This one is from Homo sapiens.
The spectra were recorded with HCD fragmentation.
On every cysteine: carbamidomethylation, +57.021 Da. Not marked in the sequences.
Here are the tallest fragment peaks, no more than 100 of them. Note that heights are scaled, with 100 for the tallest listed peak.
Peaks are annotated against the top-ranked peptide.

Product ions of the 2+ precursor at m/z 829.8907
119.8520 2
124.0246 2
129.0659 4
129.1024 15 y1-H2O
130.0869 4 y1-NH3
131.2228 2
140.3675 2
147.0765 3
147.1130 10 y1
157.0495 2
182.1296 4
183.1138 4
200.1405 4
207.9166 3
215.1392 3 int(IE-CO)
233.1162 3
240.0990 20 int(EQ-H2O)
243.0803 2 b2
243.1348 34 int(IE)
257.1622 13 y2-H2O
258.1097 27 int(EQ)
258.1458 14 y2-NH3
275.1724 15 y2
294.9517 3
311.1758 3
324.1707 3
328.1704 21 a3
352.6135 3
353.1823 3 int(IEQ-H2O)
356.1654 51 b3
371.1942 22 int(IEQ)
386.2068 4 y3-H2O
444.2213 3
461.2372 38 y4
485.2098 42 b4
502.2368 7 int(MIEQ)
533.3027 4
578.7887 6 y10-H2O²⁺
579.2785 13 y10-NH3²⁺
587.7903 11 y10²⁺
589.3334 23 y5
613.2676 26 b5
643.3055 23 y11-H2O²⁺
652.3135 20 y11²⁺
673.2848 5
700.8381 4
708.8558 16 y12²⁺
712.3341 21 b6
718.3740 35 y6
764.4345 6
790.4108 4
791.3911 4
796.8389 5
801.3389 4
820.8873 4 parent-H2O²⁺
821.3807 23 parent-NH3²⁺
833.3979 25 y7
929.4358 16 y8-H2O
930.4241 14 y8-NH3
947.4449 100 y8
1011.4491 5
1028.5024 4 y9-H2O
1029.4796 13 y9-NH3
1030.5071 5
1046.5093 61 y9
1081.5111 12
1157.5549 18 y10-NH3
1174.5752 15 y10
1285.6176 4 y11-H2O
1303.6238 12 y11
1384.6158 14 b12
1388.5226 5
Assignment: (-17.03)-QMIEQVNDEKGEQK
Assignment confidence: 0.99
Other contenders: none
Molecular formula: C68H111N19O27S
Cleavages seen: 11 of 13
Measured neutral mass: 1657.767 Da
Residues whose order the peaks leave open: Q1-M2, G11-E12